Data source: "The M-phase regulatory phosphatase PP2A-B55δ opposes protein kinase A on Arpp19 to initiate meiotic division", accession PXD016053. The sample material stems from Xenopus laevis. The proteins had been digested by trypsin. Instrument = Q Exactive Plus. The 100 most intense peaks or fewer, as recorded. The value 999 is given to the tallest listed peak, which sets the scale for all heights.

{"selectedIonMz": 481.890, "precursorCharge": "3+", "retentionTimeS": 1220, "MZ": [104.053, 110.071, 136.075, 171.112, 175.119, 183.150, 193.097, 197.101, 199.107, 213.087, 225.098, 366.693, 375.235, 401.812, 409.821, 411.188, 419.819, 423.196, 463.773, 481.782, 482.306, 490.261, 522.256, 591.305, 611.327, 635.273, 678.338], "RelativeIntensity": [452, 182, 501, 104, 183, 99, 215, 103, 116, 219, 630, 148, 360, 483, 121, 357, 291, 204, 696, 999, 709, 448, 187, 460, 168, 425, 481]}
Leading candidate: SHPTPDMSTDSLR
Conf.: 99%
Modifications: none | Molecular formula: C58H94N18O23S | Monoisotopic mass: 1442.6460 Da | Matched intensity: 51% | Cleavages seen: 8 of 12 | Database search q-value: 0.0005 | From protein: Serine protease K12H4.7 isoform X1 (LOC108717082, A0A1L8GB21) | Species: Xenopus laevis | Neutral mass: 1442.648 Da
Matched peaks: 104.05 = Imm-M | 110.07 = Imm-H | 171.11 = internal PT-28 | 175.12 = y1 | 197.10 = a2 | 199.11 = internal PT | 213.09 = internal PD | 225.10 = b2 | 375.24 = y3 | 411.19 = internal PTPD | 423.20 = b4 | 490.26 = y4 | 591.31 = y5 | 635.27 = b6 | 678.34 = y6